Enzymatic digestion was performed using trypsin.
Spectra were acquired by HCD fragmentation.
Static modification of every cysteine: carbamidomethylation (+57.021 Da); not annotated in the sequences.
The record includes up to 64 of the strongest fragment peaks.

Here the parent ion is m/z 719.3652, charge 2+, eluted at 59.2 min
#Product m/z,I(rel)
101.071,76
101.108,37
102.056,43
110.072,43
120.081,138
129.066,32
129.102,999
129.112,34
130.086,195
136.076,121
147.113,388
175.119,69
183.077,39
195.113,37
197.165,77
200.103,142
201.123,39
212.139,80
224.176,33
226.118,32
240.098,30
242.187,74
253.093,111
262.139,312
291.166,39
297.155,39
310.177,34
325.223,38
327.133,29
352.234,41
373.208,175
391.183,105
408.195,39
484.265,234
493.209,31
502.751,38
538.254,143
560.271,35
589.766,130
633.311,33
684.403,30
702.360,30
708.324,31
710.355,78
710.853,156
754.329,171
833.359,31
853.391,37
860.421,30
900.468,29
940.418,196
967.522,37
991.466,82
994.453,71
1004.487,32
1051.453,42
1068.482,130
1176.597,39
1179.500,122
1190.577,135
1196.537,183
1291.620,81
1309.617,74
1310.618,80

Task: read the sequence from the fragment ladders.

The neutral mass is 1436.716 Da for the 2+ precursor at m/z 719.3652.

The y series goes from the C-terminus, and its starting value is water plus a proton (19.018):
y1 147.113: +128.095 = K
y2 262.139: +115.026 = D
y3 391.183: +129.044 = E
y4 538.254: +147.071 = F
y6 754.329: +216.075 = a mass that would fit D + T, or E + S
y7 853.391: +99.062 = V
y8 940.418: +87.027 = S
y9 1068.482: +128.064 = Q
y10 1196.537: +128.055 = Q
y11 1309.617: +113.080 = L/I
How far from the last y ion to MH+? 128.11 = K

The b-ion series, read from the N-terminus, with a start of 1.007 (one proton):
b2 242.187: +241.180 = a mass that would fit K + L/I
b 684.403: +442.216 = residues left unassigned
b 900.468: +216.065 = a mass that would fit D + T, or E + S
b 1176.597: +276.129 = a mass that would fit E + F, or L/I + Y
b 1291.620: +115.023 = D
Interval from the last b ion to the full peptide (MH+ less H2O): 128.09 = K

That gives KLQQSV{216.065}FEDK; these steps do not settle the rest. Each L may be isoleucine.

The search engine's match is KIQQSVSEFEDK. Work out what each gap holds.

SE accounts for the 216.065 gap (calc. 216.075).
Calculated mass 1436.715 Da; observed 1436.716 Da.

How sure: 0.99
Fragment ions: y1 147.113; y2 262.139; y3 391.183; y4 538.254; y6 754.329; y7 853.391; y8 940.418; y9 1068.482; y10 1196.537; y11 1309.617; b2 242.187; b6 684.403; b8 900.468; b10 1176.597; b11 1291.620; y1-H2O 129.102; y1-NH3 130.086; y9-NH3 1051.453; y10-NH3 1179.500; y10-H2O^2+ 589.766; b2-H2O 224.176; b3-H2O 352.234; a1 101.108; p-H2O^2+ 710.355; p-NH3^2+ 710.853; imm. Q 101.071; imm. E 102.056; imm. F 120.081; y11 isotope 1310.618